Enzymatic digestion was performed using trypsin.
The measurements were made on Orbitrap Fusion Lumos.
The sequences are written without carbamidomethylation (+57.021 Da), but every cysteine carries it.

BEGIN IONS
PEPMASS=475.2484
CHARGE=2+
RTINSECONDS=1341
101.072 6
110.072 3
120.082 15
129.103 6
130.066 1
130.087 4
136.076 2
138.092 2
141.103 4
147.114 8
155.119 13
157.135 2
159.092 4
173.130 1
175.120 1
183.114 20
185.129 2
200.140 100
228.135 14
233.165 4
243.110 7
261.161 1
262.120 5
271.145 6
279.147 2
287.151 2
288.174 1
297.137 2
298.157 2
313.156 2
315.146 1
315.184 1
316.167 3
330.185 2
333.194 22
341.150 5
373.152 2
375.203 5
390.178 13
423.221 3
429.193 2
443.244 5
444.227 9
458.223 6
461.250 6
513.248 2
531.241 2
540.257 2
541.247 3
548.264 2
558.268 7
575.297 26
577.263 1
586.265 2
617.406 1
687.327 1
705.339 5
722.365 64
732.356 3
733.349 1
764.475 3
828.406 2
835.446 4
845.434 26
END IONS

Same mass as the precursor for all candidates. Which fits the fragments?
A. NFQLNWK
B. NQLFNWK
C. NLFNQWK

C fits best. How many b and y ions does each candidate match? 5 for A, 4 for B and 8 for C.

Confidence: confident, 99%
Fragment matches: 147.114 is y1 | 333.194 is y2 | 461.250 is y3 | 575.297 is y4 | 722.365 is y5 | 835.446 is y6 | 228.135 is b2 | 375.203 is b3 | 129.103 is y1-H2O | 130.087 is y1-NH3 | 315.184 is y2-H2O | 316.167 is y2-NH3 | 443.244 is y3-H2O | 444.227 is y3-NH3 | 558.268 is y4-NH3 | 705.339 is y5-NH3 | 200.140 is a2 | 233.165 is internal-LF-CO | 243.110 is internal-NQ | 261.161 is internal-LF | 262.120 is internal-FN | 287.151 is internal-QW-CO | 315.146 is internal-QW | 390.178 is internal-FNQ | 429.193 is internal-NQW | 101.072 is Imm-Q | 120.082 is Imm-F | 159.092 is Imm-W